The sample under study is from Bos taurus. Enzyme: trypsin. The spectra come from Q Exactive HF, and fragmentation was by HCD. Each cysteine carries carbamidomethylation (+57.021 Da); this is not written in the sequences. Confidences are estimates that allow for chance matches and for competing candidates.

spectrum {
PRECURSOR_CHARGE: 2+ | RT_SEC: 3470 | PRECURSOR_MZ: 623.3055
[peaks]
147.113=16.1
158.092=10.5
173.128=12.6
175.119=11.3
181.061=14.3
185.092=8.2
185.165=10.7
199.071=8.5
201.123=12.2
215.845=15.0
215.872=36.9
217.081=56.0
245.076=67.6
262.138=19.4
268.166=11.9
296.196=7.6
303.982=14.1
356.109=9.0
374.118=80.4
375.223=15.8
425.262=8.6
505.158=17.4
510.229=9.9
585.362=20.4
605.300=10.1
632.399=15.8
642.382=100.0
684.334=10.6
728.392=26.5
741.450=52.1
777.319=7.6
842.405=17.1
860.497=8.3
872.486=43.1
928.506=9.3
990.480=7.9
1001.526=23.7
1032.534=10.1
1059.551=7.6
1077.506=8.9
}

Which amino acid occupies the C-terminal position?
Residue: lysine (K).

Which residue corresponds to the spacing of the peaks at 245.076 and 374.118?
Gap of 129.042 observed, consistent with residue mass 129.043 for glutamate (E).

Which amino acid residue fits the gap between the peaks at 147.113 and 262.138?
A residue mass of 115.027, that of aspartate (D), matches the observed gap of 115.025.

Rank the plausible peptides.
DEEMVGPIIDK
Reliability: 0.99

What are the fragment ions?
[(147.113, "y1"), (217.081, "a2"), (245.076, "b2"), (262.138, "y2"), (268.166, "int. GPI"), (356.109, "b3-H2O"), (374.118, "b3"), (375.223, "y3"), (505.158, "b4"), (585.362, "y5"), (642.382, "y6"), (741.450, "y7"), (872.486, "y8"), (1001.526, "y9")]